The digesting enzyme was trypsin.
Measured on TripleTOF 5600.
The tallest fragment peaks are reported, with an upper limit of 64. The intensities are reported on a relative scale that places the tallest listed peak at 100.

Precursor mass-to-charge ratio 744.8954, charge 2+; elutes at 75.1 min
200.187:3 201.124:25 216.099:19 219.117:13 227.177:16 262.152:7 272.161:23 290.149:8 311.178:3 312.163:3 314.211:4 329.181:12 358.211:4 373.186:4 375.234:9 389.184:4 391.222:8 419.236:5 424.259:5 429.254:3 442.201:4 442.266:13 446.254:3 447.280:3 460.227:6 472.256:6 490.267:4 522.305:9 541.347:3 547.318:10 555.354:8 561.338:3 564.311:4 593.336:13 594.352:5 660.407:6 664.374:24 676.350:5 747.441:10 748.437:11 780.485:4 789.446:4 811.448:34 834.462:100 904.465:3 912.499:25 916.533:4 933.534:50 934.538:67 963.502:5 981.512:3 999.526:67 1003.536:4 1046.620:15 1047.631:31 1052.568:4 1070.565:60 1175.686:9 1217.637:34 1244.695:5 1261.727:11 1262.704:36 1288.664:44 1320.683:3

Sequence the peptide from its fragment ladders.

Precursor: m/z 744.8954; charge: 2+; neutral mass: 1487.776 Da.

y series from the C-terminal end, starting value H2O + H+ (19.018):
y2 262.152: +243.134 = a gap (could be D + K, or R + S, in either order)
y3 375.234: +113.082 = L/I
y4 522.305: +147.071 = F
y5 593.336: +71.031 = A
y6 664.374: +71.038 = A
y7 811.448: +147.074 = F
y8 912.499: +101.051 = T
y9 999.526: +87.027 = S
y10 1070.565: +71.039 = A
y11 1217.637: +147.072 = F
y12 1288.664: +71.027 = A
Last y ion to MH+: 200.12 = a gap (could be L/I + S, or T + V, in either order)

b ions read from the N-terminal end; the starting point is a proton (1.007):
b2 201.124: +200.117 = a gap (could be L/I + S, or T + V, in either order)
b3 272.161: +71.037 = A
b4 419.236: +147.075 = F
b5 490.267: +71.031 = A

What the steps support is [200.117]AFASTFAAFL[243.134]; they leave the rest open. L is written for L/I.

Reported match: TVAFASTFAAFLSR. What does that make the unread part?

TV accounts for the 200.117 gap (calc. 200.116).
SR accounts for the 243.134 gap (calc. 243.133).
Peptide mass: 1487.777 Da (calculated).

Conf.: very high, 99%
Identified fragments:
mz,ion
201.124,b2+
262.152,y2+
272.161,b3+
290.149,internal AFA
358.211,y3-NH3+
375.234,y3+
419.236,b4+
472.256,b5-H2O+
490.267,b5+
522.305,y4+
593.336,y5+
664.374,y6+
811.448,y7+
912.499,y8+
981.512,y9-H2O+
999.526,y9+
1052.568,y10-H2O+
1070.565,y10+
1217.637,y11+
1288.664,y12+